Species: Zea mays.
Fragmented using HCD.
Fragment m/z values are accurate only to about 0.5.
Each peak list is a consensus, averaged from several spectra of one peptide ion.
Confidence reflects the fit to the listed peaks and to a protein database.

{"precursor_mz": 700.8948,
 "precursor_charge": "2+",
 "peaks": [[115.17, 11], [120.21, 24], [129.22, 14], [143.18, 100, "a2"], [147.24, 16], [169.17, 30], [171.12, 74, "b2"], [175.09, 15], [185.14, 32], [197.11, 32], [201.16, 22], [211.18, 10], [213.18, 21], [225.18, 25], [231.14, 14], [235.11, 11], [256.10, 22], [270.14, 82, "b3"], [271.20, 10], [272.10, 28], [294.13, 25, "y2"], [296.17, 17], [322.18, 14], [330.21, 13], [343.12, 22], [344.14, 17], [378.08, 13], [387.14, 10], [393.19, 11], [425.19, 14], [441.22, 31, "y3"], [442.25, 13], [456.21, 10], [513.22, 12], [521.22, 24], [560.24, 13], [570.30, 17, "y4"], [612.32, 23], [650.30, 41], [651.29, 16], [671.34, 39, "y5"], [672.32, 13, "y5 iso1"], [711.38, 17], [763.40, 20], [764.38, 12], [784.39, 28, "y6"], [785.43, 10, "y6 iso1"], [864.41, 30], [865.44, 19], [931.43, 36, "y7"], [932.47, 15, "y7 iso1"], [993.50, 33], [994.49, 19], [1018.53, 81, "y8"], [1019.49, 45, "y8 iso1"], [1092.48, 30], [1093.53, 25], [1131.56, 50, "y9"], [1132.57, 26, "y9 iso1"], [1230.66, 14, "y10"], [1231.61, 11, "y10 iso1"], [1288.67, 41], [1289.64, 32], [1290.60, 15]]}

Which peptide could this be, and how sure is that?
1) GIVLSFITEFFK (99%)

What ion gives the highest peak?
At m/z 143.18 the ion is a2, which denotes the first 2 residues (GI), charge 1+, minus CO.

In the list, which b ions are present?
b2 and b3.